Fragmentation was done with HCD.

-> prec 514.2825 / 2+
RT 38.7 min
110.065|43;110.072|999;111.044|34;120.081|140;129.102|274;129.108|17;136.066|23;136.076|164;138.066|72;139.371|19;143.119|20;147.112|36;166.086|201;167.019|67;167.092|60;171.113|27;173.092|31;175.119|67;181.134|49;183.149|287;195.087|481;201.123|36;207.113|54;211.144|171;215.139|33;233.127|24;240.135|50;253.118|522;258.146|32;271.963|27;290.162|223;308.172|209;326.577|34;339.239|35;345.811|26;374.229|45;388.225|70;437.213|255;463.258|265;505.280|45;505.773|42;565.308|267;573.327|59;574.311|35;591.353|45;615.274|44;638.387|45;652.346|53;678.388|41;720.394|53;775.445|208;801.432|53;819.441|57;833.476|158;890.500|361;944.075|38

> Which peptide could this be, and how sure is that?
HGLEKPISF
Estimated probability: 99%

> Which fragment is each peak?
166.09 is y(1), 253.12 is y(2), 463.26 is y(4), 591.35 is y(5), 720.39 is y(6), 833.48 is y(7), 890.50 is y(8), 195.09 is b(2), 308.17 is b(3), 437.21 is b(4), 565.31 is b(5), 775.45 is b(7), 388.23 is b(7)++, 290.16 is b(3)-H2O, 167.09 is a(2), 505.28 is p-H2O++, 505.77 is p-NH3++, 143.12 is int GL-CO, 171.11 is int GL, 183.15 is int PI-CO, 201.12 is int IS, 211.14 is int PI, 240.14 is int EK-H2O, 258.15 is int EK, 339.24 is int KPI, 110.07 is immonium H, 120.08 is immonium F

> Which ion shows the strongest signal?
The ion at m/z 110.072 is immonium H, corresponding to the immonium ion of histidine.

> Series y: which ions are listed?
y1, y2, y4, y5, y6, y7 and y8.

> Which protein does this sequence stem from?
NBAS subunit of NRZ tethering complex (NBAS, A2RRP1), residues 1053 to 1061.

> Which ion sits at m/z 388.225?
The peak at m/z 388.225 is assigned to b(7)++, which represents the first 7 residues (HGLEKPI), charge 2+.